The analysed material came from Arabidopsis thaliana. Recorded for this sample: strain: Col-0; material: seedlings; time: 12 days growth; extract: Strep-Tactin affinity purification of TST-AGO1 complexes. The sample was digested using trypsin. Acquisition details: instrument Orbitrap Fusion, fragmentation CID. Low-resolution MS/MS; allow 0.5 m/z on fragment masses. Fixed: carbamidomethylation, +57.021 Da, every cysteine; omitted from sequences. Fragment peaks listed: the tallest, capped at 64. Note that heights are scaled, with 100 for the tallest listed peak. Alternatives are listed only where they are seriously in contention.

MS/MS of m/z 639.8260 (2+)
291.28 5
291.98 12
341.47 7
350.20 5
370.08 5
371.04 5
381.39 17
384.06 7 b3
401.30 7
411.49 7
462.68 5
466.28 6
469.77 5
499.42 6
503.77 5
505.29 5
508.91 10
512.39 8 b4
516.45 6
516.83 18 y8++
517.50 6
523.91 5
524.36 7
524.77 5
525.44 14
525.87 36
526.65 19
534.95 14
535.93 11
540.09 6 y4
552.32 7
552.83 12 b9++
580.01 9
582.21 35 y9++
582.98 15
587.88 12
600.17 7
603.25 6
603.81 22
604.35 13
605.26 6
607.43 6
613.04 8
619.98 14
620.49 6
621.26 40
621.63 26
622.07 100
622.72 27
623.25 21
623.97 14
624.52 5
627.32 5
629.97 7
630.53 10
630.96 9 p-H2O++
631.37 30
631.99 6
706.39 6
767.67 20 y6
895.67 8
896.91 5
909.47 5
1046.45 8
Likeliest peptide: DMHQKVEHVR (98%)
Chemical formula: C53H87N19O16S; Backbone bonds with an ion: 6 of 9; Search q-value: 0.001; Precursor neutral mass: 1277.637 Da